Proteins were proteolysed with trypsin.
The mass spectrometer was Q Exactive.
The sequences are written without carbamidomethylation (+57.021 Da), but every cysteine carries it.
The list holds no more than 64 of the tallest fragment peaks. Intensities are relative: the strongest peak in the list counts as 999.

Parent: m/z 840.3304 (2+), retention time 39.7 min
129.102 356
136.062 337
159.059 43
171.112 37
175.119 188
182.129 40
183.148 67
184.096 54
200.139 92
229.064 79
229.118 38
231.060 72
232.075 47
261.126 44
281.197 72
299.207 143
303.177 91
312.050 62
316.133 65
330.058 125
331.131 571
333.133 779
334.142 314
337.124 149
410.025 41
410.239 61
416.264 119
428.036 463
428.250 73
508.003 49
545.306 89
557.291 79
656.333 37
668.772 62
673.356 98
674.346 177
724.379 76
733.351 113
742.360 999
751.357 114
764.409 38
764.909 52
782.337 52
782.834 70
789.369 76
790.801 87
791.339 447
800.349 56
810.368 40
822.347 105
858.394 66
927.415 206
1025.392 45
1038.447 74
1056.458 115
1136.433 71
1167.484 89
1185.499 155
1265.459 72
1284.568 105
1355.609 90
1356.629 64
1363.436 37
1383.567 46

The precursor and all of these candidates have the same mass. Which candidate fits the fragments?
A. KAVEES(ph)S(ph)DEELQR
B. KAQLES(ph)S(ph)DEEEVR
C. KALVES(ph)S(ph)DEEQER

Final answer: A, KAVEES(ph)S(ph)DEELQR.

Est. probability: 99%
Fragment annotation: 175.119 y1, 303.177 y2, 416.264 y3, 545.306 y4, 674.346 y5, 789.369 y6, 200.139 b2, 299.207 b3, 428.250 b4, 557.291 b5, 656.333 y5-H2O, 858.394 y7-H3PO4, 1025.392 y8-H3PO4, 1363.436 y10-H2O, 182.129 b2-H2O, 281.197 b3-H2O, 410.239 b4-H2O, 791.339 precursor-H3PO4++